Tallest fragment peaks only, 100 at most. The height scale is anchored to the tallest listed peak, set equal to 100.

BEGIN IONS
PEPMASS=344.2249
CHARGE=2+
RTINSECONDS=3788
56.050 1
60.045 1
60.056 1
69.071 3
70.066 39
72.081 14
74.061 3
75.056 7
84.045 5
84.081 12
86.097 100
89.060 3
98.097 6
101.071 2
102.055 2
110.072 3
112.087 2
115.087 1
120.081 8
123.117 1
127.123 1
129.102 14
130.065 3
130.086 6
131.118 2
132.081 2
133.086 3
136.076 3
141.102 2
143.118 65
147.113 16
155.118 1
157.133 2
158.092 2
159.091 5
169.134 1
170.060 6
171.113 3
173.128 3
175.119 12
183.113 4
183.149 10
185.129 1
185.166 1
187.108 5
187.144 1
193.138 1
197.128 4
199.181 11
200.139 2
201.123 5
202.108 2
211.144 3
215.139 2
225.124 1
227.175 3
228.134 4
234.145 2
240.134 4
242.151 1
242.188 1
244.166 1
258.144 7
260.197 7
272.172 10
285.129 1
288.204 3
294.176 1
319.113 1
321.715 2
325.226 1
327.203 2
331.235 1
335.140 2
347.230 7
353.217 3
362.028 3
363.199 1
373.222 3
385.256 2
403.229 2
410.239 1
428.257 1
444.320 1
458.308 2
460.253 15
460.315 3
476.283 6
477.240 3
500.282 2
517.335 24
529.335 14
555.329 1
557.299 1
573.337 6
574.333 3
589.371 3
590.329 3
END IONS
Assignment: GLGISIK
Est. probability: 75%
Runners-up: GLGLSLK [10%]; GLGLSIK [10%]
Neutral mass: 686.435 Da
Annotated peaks (best match): y1 at 147.113, y2 at 260.197, y3 at 347.230, y4 at 460.315, y5 at 517.335, b2 at 171.113, b3 at 228.134, y1-H2O at 129.102, y1-NH3 at 130.086, y2-H2O at 242.188, b5-H2O at 410.239, a2 at 143.118, a3 at 200.139, IS-CO internal at 173.128, IS-H2O internal at 183.113, IS internal at 201.123, GIS-H2O internal at 240.134, GIS internal at 258.144, imm S at 60.045, imm K-NH3 at 84.081, imm L/I at 86.097

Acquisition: The sample derives from Homo sapiens. Digestion was done with trypsin. How were the spectra acquired? On Q Exactive HF, using HCD.